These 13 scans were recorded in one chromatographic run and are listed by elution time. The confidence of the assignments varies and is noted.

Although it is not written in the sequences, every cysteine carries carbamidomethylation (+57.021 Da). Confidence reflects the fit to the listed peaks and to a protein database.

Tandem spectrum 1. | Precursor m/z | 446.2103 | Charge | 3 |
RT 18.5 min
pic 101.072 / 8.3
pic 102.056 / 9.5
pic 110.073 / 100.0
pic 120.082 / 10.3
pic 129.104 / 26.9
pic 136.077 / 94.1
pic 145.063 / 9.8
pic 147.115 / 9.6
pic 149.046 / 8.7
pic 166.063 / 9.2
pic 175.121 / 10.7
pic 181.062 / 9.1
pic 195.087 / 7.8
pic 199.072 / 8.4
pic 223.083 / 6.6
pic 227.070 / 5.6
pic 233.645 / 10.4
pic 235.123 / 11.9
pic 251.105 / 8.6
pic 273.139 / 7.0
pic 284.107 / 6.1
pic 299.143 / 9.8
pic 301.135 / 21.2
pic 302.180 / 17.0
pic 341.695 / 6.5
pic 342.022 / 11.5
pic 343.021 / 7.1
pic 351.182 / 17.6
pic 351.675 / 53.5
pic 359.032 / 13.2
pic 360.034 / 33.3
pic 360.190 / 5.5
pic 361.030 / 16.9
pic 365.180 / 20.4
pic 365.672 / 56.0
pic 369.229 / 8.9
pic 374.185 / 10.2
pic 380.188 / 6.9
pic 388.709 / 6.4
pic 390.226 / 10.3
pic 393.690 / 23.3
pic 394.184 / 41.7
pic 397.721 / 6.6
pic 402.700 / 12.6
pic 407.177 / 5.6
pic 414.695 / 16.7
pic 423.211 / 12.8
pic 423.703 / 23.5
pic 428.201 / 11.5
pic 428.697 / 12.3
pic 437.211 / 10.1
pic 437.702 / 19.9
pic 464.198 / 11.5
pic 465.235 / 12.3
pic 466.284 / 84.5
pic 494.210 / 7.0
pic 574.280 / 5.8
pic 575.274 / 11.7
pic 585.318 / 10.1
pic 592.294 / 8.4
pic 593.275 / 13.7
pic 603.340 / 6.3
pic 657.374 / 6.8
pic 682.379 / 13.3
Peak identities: y1 = 175.121 | y3 = 369.229 | y4 = 466.284 | y4++ = 233.645 | y5 = 603.340 | y5++ = 302.180 | y7++ = 465.235 | b2-H2O = 227.070 | a1 = 102.056 | YYH internal = 464.198 | H immonium = 110.073 | Y immonium = 136.077
Peptide: EDYYYHPPPR (almost certain)
Protein: Heterogeneous nuclear ribonucleoprotein R (HNRNPR, O43390)
Species: Homo sapiens
Observed mass: 1335.609 Da
Specificity: one end was not made by the enzyme

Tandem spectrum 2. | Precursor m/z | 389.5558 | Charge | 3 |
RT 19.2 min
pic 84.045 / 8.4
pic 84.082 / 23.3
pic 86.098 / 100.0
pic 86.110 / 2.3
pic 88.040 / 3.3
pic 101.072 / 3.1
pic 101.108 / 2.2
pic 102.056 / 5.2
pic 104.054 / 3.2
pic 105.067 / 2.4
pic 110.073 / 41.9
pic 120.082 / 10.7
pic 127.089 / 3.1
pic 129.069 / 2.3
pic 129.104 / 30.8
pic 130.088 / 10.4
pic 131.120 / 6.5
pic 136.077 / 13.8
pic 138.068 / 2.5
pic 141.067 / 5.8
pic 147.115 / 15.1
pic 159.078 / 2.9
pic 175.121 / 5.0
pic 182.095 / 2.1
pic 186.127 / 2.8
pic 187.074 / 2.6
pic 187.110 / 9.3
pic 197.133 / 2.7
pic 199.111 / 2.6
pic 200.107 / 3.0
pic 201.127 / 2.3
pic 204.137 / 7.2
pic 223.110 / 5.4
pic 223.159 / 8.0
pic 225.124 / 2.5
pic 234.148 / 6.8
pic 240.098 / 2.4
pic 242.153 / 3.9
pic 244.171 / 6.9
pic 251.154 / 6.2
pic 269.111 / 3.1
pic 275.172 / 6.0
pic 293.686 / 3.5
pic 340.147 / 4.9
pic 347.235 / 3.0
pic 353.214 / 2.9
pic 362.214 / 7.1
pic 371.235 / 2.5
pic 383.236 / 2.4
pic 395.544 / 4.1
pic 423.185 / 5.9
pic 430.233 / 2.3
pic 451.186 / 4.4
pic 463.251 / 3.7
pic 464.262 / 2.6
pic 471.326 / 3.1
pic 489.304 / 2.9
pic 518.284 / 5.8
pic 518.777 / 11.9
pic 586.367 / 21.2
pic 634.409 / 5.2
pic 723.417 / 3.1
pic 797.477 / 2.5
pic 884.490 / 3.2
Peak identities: y1 = 147.115 | y2 = 204.137 | y3 = 275.172 | y5 = 489.304 | y6 = 586.367 | y6++ = 293.686 | y7 = 723.417 | y7++ = 362.214 | y9++ = 463.251 | b2 = 242.153 | y1-H2O = 129.104 | y1-NH3 = 130.088 | y2-H2O = 186.127 | y2-NH3 = 187.110 | y4-NH3 = 371.235 | y7-H2O++ = 353.214 | y10-H2O++ = 518.284 | y10-NH3++ = 518.777 | b2-NH3 = 225.124 | AG internal = 129.069 | PT internal = 199.111 | MH internal = 269.111 | AMH internal = 340.147 | PTLA internal = 383.236 | Q-NH3 immonium = 84.045 | K-NH3 immonium = 84.082 | L/I immonium = 86.098 | Q immonium = 101.072 | K immonium = 101.108 | M immonium = 104.054 | H immonium = 110.073
Peptide: IQAMHPTLAGK (almost certain)
Observed mass: 1165.646 Da
Specificity: one end was not made by the enzyme

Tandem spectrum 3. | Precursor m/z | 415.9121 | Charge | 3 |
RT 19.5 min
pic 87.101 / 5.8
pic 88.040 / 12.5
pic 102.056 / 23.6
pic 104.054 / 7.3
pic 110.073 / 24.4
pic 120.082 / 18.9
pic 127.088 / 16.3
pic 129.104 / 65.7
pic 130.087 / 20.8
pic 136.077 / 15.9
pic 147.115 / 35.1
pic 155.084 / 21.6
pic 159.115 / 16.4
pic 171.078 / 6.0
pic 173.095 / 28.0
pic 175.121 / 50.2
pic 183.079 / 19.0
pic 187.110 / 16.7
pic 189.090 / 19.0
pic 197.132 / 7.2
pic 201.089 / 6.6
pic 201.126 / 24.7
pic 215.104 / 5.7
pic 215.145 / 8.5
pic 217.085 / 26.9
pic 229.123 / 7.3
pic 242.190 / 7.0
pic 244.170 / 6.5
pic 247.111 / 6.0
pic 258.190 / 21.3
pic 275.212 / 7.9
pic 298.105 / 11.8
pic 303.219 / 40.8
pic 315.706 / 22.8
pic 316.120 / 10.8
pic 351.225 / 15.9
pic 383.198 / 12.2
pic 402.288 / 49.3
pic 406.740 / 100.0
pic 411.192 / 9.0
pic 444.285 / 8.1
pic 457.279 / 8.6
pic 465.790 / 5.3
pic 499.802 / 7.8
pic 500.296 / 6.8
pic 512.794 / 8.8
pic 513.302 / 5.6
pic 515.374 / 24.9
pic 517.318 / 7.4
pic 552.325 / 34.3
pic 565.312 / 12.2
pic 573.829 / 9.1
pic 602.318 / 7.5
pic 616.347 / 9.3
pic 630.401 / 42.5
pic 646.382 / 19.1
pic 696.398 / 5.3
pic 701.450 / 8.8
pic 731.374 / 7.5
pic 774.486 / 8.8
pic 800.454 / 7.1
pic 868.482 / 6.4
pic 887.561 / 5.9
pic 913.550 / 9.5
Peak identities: -
Peptide: unknown
Observed mass: 1244.714 Da

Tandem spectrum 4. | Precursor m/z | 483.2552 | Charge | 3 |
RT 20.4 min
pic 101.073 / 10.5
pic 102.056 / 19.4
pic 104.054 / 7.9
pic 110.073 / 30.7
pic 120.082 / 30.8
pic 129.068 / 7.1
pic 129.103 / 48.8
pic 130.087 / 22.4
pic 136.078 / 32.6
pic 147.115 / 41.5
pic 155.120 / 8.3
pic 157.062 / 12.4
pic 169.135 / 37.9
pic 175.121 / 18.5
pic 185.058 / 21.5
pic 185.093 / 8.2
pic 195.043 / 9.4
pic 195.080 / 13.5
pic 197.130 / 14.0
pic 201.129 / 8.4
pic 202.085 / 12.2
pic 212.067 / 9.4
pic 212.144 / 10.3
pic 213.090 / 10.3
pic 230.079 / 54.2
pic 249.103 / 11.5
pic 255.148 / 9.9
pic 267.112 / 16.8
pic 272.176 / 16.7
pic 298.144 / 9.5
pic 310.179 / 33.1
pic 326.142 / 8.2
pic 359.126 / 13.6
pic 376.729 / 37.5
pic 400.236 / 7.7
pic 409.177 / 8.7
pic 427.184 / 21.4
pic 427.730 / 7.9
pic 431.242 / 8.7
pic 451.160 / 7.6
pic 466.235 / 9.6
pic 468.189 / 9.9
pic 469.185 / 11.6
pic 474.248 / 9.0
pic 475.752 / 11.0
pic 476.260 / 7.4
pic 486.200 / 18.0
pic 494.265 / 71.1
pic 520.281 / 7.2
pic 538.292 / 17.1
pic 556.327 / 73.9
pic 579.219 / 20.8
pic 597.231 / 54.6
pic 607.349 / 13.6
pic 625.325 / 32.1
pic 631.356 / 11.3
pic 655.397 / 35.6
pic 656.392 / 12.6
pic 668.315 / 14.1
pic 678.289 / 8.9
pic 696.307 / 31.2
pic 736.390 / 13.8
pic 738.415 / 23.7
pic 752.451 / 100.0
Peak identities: y1 = 175.121 | y2 = 272.176 | y5 = 556.327 | y6 = 655.397 | y7 = 752.451 | y7++ = 376.729 | b2 = 267.112 | b5 = 597.231 | b6 = 696.307 | y2-NH3 = 255.148 | b2-H2O = 249.103 | b4-H2O = 451.160 | b5-H2O = 579.219 | b6-H2O = 678.289 | a1 = 102.056 | HSDQ internal = 468.189 | Q immonium = 101.073 | H immonium = 110.073
Peptide: EHSDQVPVGNIPR (almost certain)
Protein: DNA replication licensing factor MCM7 (MCM7, P33993)
Species: Homo sapiens
Observed mass: 1446.744 Da
Specificity: one end was not made by the enzyme

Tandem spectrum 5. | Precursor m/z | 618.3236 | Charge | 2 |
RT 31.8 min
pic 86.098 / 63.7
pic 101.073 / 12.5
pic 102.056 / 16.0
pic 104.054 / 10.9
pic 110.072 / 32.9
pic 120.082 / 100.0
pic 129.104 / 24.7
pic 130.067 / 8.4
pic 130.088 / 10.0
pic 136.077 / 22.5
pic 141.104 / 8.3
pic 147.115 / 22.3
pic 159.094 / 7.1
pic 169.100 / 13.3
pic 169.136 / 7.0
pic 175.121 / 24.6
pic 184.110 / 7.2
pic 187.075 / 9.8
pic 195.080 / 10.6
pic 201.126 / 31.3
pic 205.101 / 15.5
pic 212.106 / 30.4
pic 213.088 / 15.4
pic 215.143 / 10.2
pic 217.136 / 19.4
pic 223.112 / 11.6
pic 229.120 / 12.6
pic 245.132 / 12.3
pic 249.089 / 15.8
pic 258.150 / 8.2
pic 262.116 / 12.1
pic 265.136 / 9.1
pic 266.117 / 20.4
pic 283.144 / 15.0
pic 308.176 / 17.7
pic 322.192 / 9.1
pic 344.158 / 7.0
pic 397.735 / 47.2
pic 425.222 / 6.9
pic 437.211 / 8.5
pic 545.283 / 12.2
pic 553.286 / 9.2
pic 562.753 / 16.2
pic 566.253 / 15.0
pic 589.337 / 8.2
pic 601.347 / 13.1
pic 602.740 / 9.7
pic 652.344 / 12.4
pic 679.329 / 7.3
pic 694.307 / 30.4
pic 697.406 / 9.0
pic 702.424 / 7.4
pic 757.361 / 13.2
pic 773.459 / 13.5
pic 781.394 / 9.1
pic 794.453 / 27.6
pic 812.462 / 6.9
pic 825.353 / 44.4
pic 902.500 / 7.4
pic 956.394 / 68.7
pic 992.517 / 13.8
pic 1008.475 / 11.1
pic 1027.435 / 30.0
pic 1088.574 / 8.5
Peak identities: y1 = 147.115 | y5 = 589.337 | y6 = 702.424 | y7 = 773.459 | y8 = 902.500 | y10 = 1088.574 | b2 = 205.101 | y1-H2O = 129.104 | y1-NH3 = 130.088 | y2-NH3 = 258.150 | L/I immonium = 86.098 | Q immonium = 101.073 | E immonium = 102.056 | F immonium = 120.082
Peptide: FGEEALNSLQK (highly likely)
Protein: ADP-ribose pyrophosphatase, mitochondrial (NUDT9, Q9BW91)
Species: Homo sapiens
Observed mass: 1234.633 Da
Specificity: one end was not made by the enzyme

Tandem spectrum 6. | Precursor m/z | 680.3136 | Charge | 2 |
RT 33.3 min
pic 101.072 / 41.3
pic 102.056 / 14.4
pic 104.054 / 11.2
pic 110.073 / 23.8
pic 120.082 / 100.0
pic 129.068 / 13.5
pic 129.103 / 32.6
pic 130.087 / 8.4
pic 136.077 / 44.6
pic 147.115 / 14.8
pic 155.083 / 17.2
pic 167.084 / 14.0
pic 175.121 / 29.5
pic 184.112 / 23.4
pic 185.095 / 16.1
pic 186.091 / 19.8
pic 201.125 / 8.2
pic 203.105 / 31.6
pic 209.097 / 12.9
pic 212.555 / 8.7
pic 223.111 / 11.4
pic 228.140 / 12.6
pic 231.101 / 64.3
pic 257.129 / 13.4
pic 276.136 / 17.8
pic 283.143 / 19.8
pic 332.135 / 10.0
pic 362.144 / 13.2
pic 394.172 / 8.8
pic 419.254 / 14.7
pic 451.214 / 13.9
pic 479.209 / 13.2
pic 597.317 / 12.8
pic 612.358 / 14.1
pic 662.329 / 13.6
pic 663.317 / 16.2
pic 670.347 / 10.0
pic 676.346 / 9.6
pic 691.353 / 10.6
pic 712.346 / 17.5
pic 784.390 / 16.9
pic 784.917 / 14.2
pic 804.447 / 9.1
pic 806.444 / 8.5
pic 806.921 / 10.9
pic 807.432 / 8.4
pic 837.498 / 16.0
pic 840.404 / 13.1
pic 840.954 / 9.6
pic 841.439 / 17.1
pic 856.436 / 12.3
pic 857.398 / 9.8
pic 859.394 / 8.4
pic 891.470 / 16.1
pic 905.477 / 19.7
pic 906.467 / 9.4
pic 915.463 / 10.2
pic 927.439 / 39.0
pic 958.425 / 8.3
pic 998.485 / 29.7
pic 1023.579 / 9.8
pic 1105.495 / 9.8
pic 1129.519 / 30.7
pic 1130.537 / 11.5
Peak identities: y1 = 175.121 | y4 = 597.317 | y5 = 712.346 | y6 = 840.404 | y7 = 927.439 | y8 = 998.485 | y9 = 1129.519 | b2 = 231.101 | b3 = 362.144 | a2 = 203.105 | Q immonium = 101.072 | E immonium = 102.056 | M immonium = 104.054 | F immonium = 120.082
Peptide: TEMASQDFFQR (almost certain)
Protein: AP-2 complex subunit alpha-2 (AP2A2, O94973)
Species: Homo sapiens
Observed mass: 1358.613 Da
Specificity: one end was not made by the enzyme

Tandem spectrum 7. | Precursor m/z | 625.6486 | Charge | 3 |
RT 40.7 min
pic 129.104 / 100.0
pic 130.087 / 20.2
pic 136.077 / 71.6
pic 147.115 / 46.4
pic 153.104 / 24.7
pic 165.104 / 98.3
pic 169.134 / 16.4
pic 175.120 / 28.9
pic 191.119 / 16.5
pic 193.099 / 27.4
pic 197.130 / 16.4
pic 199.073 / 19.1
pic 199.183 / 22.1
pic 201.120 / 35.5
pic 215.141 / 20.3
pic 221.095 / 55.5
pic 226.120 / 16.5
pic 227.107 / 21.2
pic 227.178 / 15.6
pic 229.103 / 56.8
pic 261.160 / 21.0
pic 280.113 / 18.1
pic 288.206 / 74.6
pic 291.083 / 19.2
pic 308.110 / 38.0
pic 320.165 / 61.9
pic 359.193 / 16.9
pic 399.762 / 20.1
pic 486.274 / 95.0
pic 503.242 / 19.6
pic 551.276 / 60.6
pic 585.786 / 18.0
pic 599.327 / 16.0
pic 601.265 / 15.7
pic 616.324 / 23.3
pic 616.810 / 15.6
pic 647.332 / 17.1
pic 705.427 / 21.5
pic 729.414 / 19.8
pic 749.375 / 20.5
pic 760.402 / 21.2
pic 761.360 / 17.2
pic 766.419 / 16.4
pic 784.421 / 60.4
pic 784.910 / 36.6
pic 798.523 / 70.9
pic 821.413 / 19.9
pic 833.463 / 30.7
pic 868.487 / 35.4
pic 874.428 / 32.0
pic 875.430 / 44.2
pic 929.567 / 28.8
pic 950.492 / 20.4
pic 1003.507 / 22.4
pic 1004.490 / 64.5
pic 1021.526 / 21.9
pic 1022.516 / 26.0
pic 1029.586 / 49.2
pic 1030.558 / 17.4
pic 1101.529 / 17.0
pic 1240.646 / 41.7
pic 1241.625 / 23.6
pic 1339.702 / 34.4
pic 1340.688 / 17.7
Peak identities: y1 = 147.115 | y6 = 705.427 | y7 = 868.487 | y11 = 1240.646 | y12 = 1339.702 | y14++ = 784.421 | b2 = 308.110 | y1-H2O = 129.104 | y1-NH3 = 130.087 | a2 = 280.113 | Y immonium = 136.077
Peptide: FCPMVGSEVYSTEIKK (highly likely)
Protein: RuvB-like 1 (RUVBL1, Q9Y265)
Species: Homo sapiens
Observed mass: 1873.924 Da
Specificity: one end was not made by the enzyme

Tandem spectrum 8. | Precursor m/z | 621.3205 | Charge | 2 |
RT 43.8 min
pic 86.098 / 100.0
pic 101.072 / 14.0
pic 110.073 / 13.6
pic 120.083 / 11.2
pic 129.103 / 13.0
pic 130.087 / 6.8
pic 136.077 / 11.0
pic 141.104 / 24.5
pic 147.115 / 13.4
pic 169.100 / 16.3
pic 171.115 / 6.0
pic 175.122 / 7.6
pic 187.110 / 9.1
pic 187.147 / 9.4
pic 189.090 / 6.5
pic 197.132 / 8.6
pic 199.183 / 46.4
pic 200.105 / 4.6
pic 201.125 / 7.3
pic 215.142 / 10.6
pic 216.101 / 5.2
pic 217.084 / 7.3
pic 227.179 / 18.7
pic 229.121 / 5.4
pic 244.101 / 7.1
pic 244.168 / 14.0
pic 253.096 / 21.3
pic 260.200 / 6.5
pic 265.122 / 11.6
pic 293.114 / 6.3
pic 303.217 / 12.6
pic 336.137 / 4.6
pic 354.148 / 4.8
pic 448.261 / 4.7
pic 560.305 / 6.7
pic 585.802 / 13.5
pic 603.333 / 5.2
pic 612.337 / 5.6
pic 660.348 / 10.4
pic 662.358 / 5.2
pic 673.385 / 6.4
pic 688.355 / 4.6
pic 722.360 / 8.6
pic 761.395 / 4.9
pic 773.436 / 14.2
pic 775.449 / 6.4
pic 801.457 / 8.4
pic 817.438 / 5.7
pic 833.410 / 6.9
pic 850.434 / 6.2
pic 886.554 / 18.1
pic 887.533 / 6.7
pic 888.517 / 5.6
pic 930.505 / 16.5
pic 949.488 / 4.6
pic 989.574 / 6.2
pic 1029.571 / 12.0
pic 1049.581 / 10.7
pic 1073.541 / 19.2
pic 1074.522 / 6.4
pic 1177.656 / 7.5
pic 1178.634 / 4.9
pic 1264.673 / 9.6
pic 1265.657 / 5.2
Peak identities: -
Peptide: unknown
Observed mass: 1240.626 Da

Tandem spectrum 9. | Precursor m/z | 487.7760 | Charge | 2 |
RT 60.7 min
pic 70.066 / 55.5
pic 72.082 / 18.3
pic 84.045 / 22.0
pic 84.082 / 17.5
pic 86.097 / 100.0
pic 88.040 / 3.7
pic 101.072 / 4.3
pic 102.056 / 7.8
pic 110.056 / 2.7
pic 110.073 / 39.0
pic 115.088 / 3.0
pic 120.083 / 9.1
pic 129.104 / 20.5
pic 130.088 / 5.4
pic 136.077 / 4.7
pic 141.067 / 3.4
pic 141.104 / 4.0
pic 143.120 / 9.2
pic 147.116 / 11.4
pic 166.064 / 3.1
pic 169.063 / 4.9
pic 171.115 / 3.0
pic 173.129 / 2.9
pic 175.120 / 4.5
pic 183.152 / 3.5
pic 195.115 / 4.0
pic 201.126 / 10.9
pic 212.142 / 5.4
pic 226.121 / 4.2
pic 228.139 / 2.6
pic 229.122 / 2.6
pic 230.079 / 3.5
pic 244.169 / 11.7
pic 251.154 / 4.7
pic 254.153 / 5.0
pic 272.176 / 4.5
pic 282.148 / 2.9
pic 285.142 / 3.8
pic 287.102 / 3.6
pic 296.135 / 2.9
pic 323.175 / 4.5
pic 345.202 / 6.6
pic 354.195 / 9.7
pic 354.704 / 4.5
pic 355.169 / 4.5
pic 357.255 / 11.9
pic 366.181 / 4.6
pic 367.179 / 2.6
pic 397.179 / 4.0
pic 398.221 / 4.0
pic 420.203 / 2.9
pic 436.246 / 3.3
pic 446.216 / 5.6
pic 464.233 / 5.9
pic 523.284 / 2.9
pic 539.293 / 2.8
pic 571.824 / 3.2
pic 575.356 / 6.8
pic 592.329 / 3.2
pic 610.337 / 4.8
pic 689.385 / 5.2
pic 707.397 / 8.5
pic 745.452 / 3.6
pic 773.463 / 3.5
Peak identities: -
Peptide: none found
Observed mass: 973.537 Da

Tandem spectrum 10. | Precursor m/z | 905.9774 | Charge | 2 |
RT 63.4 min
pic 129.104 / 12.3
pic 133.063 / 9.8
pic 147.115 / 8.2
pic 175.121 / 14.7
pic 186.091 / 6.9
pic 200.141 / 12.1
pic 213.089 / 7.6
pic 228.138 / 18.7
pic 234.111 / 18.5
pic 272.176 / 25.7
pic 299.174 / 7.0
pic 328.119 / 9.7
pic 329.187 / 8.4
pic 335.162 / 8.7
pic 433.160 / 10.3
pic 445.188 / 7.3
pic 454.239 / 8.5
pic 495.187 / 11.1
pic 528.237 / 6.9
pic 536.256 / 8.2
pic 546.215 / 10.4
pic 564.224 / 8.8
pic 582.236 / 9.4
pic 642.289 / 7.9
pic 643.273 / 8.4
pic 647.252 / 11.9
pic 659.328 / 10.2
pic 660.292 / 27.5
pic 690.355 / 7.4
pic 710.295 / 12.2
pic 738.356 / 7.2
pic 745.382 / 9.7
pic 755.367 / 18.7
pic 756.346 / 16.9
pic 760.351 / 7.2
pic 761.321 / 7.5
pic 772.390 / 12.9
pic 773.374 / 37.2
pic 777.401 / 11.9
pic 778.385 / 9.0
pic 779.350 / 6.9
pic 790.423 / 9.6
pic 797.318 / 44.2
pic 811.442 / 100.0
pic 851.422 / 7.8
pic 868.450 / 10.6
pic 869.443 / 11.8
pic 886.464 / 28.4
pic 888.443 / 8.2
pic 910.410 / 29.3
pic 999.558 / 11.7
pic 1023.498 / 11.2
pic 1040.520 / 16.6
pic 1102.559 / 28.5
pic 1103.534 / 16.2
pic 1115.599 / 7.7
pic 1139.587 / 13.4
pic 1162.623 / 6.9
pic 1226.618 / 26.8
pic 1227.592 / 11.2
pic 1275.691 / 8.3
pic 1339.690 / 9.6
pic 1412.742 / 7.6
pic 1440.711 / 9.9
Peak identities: y1 = 175.121 | y7 = 811.442 | y9 = 1040.520 | y10 = 1139.587 | y11 = 1226.618 | y12 = 1339.690 | y9-NH3 = 1023.498 | b5-H2O = 454.239 | b9-NH3 = 868.450
Peptide: LAGETLSVNDPPDVLDR (highly likely)
Protein: Interleukin enhancer-binding factor 3 (ILF3, Q12906)
Species: Homo sapiens
Observed mass: 1809.940 Da
Specificity: one end was not made by the enzyme

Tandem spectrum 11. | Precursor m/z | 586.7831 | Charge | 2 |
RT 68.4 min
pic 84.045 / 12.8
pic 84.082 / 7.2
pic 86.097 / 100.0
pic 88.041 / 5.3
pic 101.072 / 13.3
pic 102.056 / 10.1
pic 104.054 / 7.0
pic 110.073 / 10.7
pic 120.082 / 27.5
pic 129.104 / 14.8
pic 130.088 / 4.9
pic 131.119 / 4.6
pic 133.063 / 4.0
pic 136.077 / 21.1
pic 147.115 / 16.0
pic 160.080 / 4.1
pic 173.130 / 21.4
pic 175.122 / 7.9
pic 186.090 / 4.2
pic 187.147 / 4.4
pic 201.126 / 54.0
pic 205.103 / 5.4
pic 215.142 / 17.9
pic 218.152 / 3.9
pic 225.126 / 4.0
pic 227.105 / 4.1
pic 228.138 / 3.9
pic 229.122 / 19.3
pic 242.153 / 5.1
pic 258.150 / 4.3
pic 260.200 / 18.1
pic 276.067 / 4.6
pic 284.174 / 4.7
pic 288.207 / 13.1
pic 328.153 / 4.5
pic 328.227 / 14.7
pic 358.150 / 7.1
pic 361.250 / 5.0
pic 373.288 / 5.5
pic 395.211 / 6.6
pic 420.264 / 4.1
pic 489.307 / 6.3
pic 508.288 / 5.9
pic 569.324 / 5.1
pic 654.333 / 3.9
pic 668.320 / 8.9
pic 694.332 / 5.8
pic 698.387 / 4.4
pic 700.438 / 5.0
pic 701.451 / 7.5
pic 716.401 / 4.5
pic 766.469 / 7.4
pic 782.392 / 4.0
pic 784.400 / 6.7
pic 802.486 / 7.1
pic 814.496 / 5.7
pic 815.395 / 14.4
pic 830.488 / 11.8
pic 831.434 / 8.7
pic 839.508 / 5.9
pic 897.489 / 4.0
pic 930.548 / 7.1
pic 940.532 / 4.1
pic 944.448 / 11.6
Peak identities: y1 = 175.122 | y3 = 395.211 | y4 = 508.288 | y5 = 668.320 | y6 = 815.395 | y7 = 944.448 | b2 = 229.122 | a1 = 88.041 | a2 = 201.126 | E-H2O immonium = 84.045 | L/I immonium = 86.097 | E immonium = 102.056 | F immonium = 120.082 | Y immonium = 136.077
Peptide: DLEFCLYGR (highly likely)
Protein: Sortilin (SORT1, Q99523)
Species: Homo sapiens
Observed mass: 1171.552 Da
Specificity: one end was not made by the enzyme

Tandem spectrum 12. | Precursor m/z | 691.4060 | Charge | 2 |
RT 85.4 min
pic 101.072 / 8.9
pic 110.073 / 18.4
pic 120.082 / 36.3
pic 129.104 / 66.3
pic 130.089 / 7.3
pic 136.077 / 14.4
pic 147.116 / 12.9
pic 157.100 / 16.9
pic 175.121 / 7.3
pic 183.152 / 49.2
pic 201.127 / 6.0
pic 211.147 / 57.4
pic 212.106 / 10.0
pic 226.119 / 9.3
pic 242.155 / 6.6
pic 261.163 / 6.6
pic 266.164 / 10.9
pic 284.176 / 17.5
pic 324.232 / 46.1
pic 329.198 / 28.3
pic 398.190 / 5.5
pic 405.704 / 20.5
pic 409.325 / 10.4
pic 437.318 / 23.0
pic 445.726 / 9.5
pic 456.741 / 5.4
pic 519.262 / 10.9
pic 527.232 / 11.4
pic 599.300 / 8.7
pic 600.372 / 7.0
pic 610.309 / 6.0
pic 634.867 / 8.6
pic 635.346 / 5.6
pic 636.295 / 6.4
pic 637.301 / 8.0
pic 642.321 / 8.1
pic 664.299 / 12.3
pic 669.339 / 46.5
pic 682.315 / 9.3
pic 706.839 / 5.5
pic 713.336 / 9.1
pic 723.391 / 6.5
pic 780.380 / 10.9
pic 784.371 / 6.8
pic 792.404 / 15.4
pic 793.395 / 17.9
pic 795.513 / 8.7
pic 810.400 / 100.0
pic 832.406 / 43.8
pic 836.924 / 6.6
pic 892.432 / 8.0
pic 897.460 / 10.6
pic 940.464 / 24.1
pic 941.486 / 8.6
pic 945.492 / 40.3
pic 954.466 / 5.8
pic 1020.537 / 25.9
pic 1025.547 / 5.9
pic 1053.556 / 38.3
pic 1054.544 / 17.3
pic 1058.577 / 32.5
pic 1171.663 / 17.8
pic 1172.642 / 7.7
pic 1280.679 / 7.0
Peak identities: y1 = 175.121 | y3 = 329.198 | y6 = 669.339 | y7 = 832.406 | y8 = 945.492 | y9 = 1058.577 | y10 = 1171.663 | y11++ = 634.867 | b2 = 211.147 | b3 = 324.232 | b4 = 437.318 | a2 = 183.152 | a4 = 409.325 | Q immonium = 101.072 | Y immonium = 136.077
Peptide: IPLLLYPQDGPR (almost certain)
Protein: Prosaposin (PSAP, P07602)
Species: Homo sapiens
Observed mass: 1380.797 Da
Specificity: one end was not made by the enzyme

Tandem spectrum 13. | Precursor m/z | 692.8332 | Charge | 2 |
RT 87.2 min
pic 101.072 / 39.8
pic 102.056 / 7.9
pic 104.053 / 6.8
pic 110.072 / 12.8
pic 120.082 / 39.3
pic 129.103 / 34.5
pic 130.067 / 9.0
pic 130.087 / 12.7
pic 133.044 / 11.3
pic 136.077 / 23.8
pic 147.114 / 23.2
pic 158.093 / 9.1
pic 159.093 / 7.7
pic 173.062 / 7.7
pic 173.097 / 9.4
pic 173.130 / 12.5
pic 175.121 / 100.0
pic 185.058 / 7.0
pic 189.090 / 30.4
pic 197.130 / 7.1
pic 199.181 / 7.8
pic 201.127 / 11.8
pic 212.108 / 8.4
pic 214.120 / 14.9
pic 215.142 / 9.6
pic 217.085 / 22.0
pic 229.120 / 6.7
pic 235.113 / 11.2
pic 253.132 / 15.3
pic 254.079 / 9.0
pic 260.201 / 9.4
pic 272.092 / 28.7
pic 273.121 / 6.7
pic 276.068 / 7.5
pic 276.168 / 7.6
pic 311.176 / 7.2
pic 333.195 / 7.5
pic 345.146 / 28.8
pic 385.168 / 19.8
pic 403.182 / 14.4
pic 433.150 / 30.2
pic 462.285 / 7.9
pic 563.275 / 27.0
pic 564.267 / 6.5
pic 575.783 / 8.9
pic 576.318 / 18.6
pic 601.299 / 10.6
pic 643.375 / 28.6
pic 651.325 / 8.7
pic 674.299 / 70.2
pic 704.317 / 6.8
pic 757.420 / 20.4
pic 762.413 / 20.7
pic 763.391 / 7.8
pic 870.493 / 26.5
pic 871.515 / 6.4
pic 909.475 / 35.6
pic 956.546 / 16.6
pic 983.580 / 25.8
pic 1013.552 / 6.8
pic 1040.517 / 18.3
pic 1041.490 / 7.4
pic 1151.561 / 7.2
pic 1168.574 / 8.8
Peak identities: y1 = 147.114 | y2 = 260.201 | y4 = 462.285 | y5 = 576.318 | y6 = 762.413 | y7 = 909.475 | y8 = 1040.517 | y9 = 1168.574 | b2 = 217.085 | b3 = 345.146 | y1-H2O = 129.103 | y1-NH3 = 130.087 | y9-NH3 = 1151.561 | a2 = 189.090 | Q immonium = 101.072 | E immonium = 102.056 | M immonium = 104.053 | F immonium = 120.082 | W immonium = 159.093
Peptide: SEQMFWNAMLK (almost certain)
Protein: Holocytochrome c-type synthase (HCCS, P53701)
Species: Homo sapiens
Observed mass: 1383.652 Da
Specificity: one end was not made by the enzyme

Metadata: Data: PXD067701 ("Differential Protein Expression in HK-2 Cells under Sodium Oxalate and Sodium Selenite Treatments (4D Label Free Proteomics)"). Source organism: Homo sapiens. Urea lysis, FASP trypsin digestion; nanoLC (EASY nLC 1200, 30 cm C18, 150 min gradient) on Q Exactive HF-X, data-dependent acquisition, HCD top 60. Recorded for this sample: strain: HK-2; material: cells; treatment: sodium oxalate. enzyme=trypsin. The experiment used HCD for fragmentation.